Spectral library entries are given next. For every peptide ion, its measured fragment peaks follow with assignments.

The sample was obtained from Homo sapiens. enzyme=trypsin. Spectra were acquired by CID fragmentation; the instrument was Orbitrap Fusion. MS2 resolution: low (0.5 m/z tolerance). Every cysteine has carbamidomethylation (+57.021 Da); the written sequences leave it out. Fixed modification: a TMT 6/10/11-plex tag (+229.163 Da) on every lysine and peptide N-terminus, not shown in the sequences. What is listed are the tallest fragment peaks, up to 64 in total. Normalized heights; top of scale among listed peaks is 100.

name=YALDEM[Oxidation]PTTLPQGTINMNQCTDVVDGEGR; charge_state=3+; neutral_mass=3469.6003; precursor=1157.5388
418.28 / 4 (y4);
533.17 / 6 (y5);
616.20 / 3;
617.21 / 4;
632.26 / 6 (y6);
682.23 / 6;
692.39 / 4 (b4);
731.29 / 3 (y7);
821.22 / 3 (b5);
833.96 / 6;
846.12 / 4;
887.83 / 6;
930.04 / 5 (b15-18^2);
942.10 / 4;
947.14 / 3;
968.14 / 12;
969.09 / 11;
970.22 / 5;
996.07 / 7 (b16^2);
1034.95 / 3;
1036.99 / 9 (y19-18^2);
1038.07 / 10;
1046.62 / 100;
1049.91 / 6;
1061.92 / 16 (b17^2);
1102.41 / 9 (y20^2);
1103.26 / 9;
1104.36 / 12;
1107.14 / 4;
1108.19 / 6;
1130.33 / 3;
1131.28 / 4;
1133.00 / 3;
1139.47 / 4;
1140.31 / 3;
1146.35 / 3;
1148.30 / 3;
1148.95 / 3;
1229.84 / 4;
1250.08 / 5;
1252.74 / 15;
1267.34 / 6;
1268.36 / 7;
1331.50 / 3 (y12-18);
1349.45 / 5 (y12);
1350.47 / 7;
1362.58 / 7;
1363.56 / 7;
1364.52 / 4;
1380.01 / 3;
1380.64 / 36 (b10);
1381.58 / 40 (y25-18^2 or y25-17^2);
1382.54 / 19;
1383.59 / 7;
1448.59 / 3;
1461.73 / 5;
1470.82 / 3;
1493.92 / 6;
1559.71 / 3;
1594.74 / 5 (y14);
1595.78 / 9;
1596.96 / 5;
1606.93 / 3;
1877.47 / 3
Assignment confidence: 99%